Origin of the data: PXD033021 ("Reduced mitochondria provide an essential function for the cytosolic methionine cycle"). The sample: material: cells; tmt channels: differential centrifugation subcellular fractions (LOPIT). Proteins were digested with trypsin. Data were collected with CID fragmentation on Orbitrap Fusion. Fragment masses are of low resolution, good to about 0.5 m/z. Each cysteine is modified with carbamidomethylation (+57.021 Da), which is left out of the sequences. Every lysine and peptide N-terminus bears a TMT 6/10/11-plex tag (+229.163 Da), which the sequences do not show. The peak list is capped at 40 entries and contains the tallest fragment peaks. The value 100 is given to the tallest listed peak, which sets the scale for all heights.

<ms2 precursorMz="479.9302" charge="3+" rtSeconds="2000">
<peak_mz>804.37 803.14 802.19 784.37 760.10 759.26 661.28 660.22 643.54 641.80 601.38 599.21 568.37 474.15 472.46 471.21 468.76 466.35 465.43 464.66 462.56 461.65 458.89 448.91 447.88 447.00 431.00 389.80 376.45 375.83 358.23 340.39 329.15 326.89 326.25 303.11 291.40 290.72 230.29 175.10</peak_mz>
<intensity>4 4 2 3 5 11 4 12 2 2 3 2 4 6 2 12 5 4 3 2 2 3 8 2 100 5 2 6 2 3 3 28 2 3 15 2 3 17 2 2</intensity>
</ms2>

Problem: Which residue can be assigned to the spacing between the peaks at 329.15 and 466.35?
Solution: Observed 137.20, residue mass 137.06, matched to histidine (H).

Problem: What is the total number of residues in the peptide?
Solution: A total of 10 residues.

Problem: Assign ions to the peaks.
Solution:
b4++ 340.39
b3++ 290.72
y5+ 660.22
y6+ 759.26
b5++ 389.80
b6++ 447.00
y6+ M+1 760.10
b8++ 568.37
b2+ 466.35
y2+ 303.11
y1+ 175.10
b1+ 329.15

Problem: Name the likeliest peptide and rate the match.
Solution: VHNVVNNEQR
Estimated confidence: firm, 99%

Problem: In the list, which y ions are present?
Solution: y1, y2, y5 and y6.